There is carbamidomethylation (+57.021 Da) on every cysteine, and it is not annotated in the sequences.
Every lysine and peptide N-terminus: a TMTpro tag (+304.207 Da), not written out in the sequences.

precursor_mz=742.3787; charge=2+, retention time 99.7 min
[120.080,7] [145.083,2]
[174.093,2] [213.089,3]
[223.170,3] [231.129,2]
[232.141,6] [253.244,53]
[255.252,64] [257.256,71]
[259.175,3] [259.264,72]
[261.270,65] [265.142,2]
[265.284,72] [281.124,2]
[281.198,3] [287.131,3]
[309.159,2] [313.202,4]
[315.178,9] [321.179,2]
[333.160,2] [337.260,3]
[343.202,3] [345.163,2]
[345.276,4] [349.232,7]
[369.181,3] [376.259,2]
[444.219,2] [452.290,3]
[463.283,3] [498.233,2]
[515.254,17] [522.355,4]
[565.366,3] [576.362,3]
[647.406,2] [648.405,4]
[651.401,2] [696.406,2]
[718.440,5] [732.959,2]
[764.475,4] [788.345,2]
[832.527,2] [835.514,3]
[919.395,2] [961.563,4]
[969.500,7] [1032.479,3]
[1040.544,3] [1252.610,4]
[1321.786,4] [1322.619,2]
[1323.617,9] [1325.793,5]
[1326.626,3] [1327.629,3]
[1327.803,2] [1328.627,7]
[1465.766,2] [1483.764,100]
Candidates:
- FLMGTDAPDGR - 0.90
Mods: only the fixed ones
Molecular formula: C58[13C]7H103N15[15N]2O20S
Calculated mass: 1482.7462 Da
Intensity explained: 9%
Bond coverage: 6 of 10
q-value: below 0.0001
Precursor neutral mass: 1482.743 Da
Annotated peaks:
120.080,Imm-F
232.141,y2
444.219,y4
452.290,b1
498.233,y5-NH3
515.254,y5
565.366,b2
696.406,b3
788.345,y8
919.395,y9
969.500,b6
1032.479,y10
1040.544,b7
1252.610,b9
Likely co-fragmented peptide: ASIAALEAK, 2+, precursor 741.46. Ions: b2 463.283, y2 522.355, b4 647.406, y3 651.401, b5 718.440, y5 835.514

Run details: The material is from Cricetulus griseus. The study examines how S-sulfocysteine, a cysteine derivative used in feeds, is taken up and metabolized by antibody-producing CHO-K1 GS cells during a fed-batch process. Cells fed cysteine or S-sulfocysteine were sampled over culture days for metabolomics and TMT-based proteomics. These runs are high-pH fractions of one TMT-multiplexed day-10 proteome sample. Recorded for this sample: run type: fraction series; strain: CHO-K1 GS; material: cells; extract: tryptic peptides, high pH reversed-phase fraction; fraction: fraction 3. Digestion: trypsin. MS instrument: timsTOF Pro.